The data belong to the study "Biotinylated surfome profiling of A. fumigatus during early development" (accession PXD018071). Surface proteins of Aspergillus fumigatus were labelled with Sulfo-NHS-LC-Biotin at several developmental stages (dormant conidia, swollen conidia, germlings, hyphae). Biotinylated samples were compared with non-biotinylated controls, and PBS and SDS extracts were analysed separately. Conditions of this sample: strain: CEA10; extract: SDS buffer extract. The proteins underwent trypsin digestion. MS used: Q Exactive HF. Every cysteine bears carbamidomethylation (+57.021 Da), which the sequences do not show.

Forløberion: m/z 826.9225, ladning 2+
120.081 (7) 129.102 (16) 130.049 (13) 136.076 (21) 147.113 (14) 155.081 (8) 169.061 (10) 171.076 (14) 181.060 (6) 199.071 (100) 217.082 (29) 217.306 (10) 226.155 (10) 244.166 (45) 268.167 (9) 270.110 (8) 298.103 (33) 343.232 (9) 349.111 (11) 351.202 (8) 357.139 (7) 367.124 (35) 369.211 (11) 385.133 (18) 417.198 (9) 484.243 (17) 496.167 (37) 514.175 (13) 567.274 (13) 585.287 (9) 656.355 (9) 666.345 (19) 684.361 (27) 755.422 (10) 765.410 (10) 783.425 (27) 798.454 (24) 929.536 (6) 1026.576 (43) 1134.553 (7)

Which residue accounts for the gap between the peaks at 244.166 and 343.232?
Peak-to-peak difference 99.066; matches valine (V), residue mass 99.068.

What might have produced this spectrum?
[-17.0265]-QGESELPGLTDTVVPK (confidence 99%)

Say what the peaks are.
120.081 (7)[n/a] 129.102 (16)[y1-18] 130.049 (13)[n/a] 136.076 (21)[n/a] 147.113 (14)[y1] 155.081 (8)[n/a] 169.061 (10)[b2] 171.076 (14)[n/a] 181.060 (6)[n/a] 199.071 (100)[n/a] 217.082 (29)[n/a] 217.306 (10)[n/a] 226.155 (10)[y2-18] 244.166 (45)[y2] 268.167 (9)[internal LPG] 270.110 (8)[a3] 298.103 (33)[b3] 343.232 (9)[y3] 349.111 (11)[n/a] 351.202 (8)[n/a] 357.139 (7)[a4] 367.124 (35)[b4-18] 369.211 (11)[internal PGLT] 385.133 (18)[b4] 417.198 (9)[internal TDTV] 484.243 (17)[internal PGLTD] 496.167 (37)[b5-18] 514.175 (13)[b5] 567.274 (13)[n/a] 585.287 (9)[internal PGLTDT] 656.355 (9)[n/a] 666.345 (19)[n/a] 684.361 (27)[n/a] 755.422 (10)[n/a] 765.410 (10)[n/a] 783.425 (27)[n/a] 798.454 (24)[n/a] 929.536 (6)[y9] 1026.576 (43)[y10] 1134.553 (7)[n/a]

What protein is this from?
40S ribosomal protein S6 (KXV57_006734, A0A229WNM5), residues 116 to 131.

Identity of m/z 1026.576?
The ion at m/z 1026.576 is y10, corresponding to the last 10 residues (PGLTDTVVPK), charge 1+.